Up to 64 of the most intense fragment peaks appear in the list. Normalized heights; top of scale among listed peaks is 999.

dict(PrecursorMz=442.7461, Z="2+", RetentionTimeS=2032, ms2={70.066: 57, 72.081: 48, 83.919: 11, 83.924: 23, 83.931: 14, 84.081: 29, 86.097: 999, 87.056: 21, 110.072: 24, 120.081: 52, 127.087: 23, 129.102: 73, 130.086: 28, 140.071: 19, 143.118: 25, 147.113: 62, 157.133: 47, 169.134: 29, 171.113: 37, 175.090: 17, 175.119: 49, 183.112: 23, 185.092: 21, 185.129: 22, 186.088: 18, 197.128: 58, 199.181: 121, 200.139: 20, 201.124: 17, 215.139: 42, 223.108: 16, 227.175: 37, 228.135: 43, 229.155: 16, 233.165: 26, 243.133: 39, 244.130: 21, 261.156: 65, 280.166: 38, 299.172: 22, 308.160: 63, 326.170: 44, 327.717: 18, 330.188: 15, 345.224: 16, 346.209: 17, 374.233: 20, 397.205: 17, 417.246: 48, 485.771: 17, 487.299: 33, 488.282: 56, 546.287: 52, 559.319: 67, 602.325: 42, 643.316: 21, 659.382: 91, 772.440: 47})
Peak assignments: y1+ +K 147.113, y2+ +N 261.156, y3+ +L 374.233, y4+ +N 488.282, y5+ +A 559.319, y5++ 280.166, b3+ +[Gln->pyro-Glu]-QTL 326.170, b4+ +A 397.205, y1-H2O+ 129.102, y1-NH3+ 130.086, y2-NH3+ 244.130, b3-H2O+ 308.160, a2+ 185.092, int LA-CO 157.133, int LA 185.129, int AN 186.088, int TL-H2O 197.128, int NL-CO 200.139, int TL 215.139, int NL 228.135, int LAN 299.172, imm(K-NH3) 84.081, imm(L/I) 86.097, imm(N) 87.056
Possible sequences:
1. [Gln->pyro-Glu]-QTLANLNK | 0.99
Mods: cyclisation to pyroglutamate on the N-terminus
Precursor mass error: +1.5 ppm
Intensity explained: 62%
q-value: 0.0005
Protein match: Translocon-associated protein subunit alpha (PSYICH_LOCUS10644, A0A9P0GBL5)
Taxon: Psylliodes chrysocephalus
Stretches of unproven order: Q1-L3

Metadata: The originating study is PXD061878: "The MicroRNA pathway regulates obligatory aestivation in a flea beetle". The sample was sourced from Psylliodes chrysocephalus. Sample conditions: material: whole body, adult females (pool of 4). Digest: trypsin. MS2 spectra: HCD, acquired on Q Exactive.